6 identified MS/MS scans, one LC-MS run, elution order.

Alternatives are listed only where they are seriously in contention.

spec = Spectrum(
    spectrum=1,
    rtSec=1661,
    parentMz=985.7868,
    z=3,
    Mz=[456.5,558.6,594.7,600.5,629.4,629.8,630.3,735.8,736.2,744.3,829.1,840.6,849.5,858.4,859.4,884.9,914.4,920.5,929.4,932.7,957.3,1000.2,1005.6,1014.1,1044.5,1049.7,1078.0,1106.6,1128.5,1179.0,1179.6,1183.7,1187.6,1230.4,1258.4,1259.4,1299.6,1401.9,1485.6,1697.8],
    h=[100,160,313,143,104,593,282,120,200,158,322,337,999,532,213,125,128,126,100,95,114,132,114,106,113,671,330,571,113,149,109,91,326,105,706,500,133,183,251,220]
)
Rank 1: [+304.2071]-ASHGEGSGEAAPDGEGNQAAGGPGPGSSSR, probability 90%
Cleavages seen: 13 of 29 | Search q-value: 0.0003
Fragment assignments: b_9++ at 558.6 | b_10++ at 594.7 | b_3 at 600.5 | b_11++ at 629.8 | b_13++ at 736.2 | y_8 at 744.3 | b_15++ at 829.1 | y_19++ at 849.5 | y_10 at 858.4 | y_10 isotope at 859.4 | y_20++ at 884.9 | b_17++ at 914.4 | y_21++ at 920.5 | y_11 at 929.4 | y_12 at 1000.2 | b_19++ at 1014.1 | b_20++ at 1049.7 | b_21++ at 1078.0 | b_22++ at 1106.6 | y_13 at 1128.5 | y_27++ at 1179.0 | b_24++ at 1183.7 | b_10 at 1187.6 | b_11 at 1258.4 | b_11 isotope at 1259.4 | y_15 at 1299.6 | y_17 at 1485.6 | y_19 at 1697.8

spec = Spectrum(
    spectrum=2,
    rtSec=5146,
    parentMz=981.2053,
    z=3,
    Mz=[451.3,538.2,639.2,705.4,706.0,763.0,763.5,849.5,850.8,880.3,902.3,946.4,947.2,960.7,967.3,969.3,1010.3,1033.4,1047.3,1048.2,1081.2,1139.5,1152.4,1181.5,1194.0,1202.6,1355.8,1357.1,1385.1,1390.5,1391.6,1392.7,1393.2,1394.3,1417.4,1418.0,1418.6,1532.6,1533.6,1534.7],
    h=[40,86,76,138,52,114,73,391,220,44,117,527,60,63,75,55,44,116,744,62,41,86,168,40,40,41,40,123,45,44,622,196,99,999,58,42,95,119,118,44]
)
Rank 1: [+304.2071]-GGFTLTEEYDDK[+304.2071]QPLTSK[+304.2071], probability 99%
Cleavages seen: 8 of 17 | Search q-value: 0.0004
Fragment assignments: y_1 at 451.3 | y_2 at 538.2 | y_7++ at 705.4 | y_8++ at 763.0 | y_5 at 849.5 | y_10++ at 902.3 | b_7 at 1010.3 | b_13++ at 1047.3 | b_8 at 1139.5 | b_15++ at 1152.4 | b_16++ at 1202.6 | b_11 at 1532.6 | b_11 isotope at 1533.6

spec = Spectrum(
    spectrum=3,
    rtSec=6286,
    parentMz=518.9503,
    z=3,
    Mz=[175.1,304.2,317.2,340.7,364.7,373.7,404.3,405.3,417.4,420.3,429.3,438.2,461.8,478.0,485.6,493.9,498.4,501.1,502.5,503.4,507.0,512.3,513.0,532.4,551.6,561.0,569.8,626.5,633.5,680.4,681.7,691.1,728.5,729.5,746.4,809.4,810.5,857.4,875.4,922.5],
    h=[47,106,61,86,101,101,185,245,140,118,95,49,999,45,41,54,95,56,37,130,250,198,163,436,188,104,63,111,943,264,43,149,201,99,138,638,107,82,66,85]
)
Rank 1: [+304.2071]-VFEELTDIER, probability 99%
Cleavages seen: 9 of 9 | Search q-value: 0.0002
Fragment assignments: y_1 at 175.1 | y_2 at 304.2 | y_5++ at 317.2 | y_6-H2O++ at 364.7 | y_6++ at 373.7 | b_1 at 404.3 | y_3 at 417.4 | y_7-H2O++ at 429.3 | y_7++ at 438.2 | b_5++ at 461.8 | y_8-H2O++ at 493.9 | b_6++ at 512.3 | y_4 at 532.4 | b_2 at 551.6 | b_7-H2O++ at 561.0 | b_7++ at 569.8 | b_8++ at 626.5 | y_5 at 633.5 | b_3 at 680.4 | b_9++ at 691.1 | y_6 at 746.4 | b_4 at 809.4 | b_4 isotope at 810.5 | y_7 at 875.4 | b_5 at 922.5

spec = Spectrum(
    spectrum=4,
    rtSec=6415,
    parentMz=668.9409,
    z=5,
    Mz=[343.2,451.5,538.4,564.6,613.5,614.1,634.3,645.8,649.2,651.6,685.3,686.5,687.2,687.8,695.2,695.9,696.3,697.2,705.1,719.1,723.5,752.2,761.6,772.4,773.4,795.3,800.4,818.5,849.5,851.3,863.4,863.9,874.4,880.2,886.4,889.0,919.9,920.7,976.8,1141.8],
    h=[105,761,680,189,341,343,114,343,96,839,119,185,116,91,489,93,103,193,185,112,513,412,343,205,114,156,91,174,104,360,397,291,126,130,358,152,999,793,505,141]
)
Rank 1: [+304.2071]-ADQELM[+15.9949]TYSHDNIIC[+57.0215]GITSVSFSK[+304.2071], probability 90%
Cleavages seen: 8 of 23 | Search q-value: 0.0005
Fragment assignments: y_3++ at 343.2 | y_1 at 451.5 | y_2 at 538.4 | y_3 at 685.3 | y_11++ at 752.2 | y_4 at 772.4 | y_4 isotope at 773.4 | b_12++ at 863.4 | b_13++ at 919.9 | b_14++ at 976.8 | b_17++ at 1141.8

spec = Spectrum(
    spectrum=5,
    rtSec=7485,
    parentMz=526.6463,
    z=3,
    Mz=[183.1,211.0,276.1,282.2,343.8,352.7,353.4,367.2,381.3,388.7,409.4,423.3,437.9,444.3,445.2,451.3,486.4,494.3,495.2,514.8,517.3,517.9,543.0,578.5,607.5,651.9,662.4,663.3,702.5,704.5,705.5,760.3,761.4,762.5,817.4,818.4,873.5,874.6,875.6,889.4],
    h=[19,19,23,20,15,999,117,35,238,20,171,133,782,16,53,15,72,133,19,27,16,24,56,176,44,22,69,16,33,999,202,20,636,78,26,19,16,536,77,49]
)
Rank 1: [+304.2071]-LEDVLPLAFTR, probability 99%
Cleavages seen: 8 of 10 | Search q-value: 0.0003
Fragment assignments: y_2 at 276.1 | y_6++ at 352.7 | b_4++ at 381.3 | y_7++ at 409.4 | y_3 at 423.3 | b_5++ at 437.9 | b_6++ at 486.4 | y_4 at 494.3 | y_4 isotope at 495.2 | b_7++ at 543.0 | b_8++ at 578.5 | y_5 at 607.5 | b_9++ at 651.9 | b_3 at 662.4 | b_3 isotope at 663.3 | b_10++ at 702.5 | y_6 at 704.5 | y_6 isotope at 705.5 | b_4 at 761.4 | b_4 isotope at 762.5 | y_7 at 817.4 | b_5 at 874.6 | b_5 isotope at 875.6

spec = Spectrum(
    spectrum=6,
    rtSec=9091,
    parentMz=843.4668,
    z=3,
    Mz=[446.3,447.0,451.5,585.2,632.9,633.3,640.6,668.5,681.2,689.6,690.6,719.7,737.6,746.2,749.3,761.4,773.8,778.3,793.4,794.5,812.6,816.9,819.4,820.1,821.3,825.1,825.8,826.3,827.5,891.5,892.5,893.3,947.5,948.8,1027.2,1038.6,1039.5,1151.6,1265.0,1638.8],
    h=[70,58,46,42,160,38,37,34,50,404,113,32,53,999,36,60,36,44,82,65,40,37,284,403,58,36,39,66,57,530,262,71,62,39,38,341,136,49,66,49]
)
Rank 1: [+304.2071]-MEDLSLGDVLLFPIDDK[+304.2071], probability 99%
Cleavages seen: 5 of 16 | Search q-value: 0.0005
Fragment assignments: y_5++ at 446.3 | y_8++ or b_9++ at 632.9 | b_10++ at 689.6 | b_11++ at 746.2 | b_4 at 793.4 | b_12++ at 819.4 | y_12++ at 825.1 | y_5 at 891.5 | y_5 isotope at 892.5 | y_6 at 1038.6 | y_7 at 1151.6

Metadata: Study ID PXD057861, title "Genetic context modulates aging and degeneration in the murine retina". Source organism: Mus musculus. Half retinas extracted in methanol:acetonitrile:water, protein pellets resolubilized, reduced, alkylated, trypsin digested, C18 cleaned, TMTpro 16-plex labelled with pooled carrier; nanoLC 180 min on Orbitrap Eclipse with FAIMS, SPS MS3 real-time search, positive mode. Recorded for this sample: material: retina; mixed conditions: nine mouse strains at 4, 12 and 18 months, both sexes, plus pooled carrier channel. The digestion used trypsin. The instrument in this experiment was Orbitrap Eclipse; ions were fragmented by CID. Fragments were measured at unit resolution, so match them within 0.5 m/z.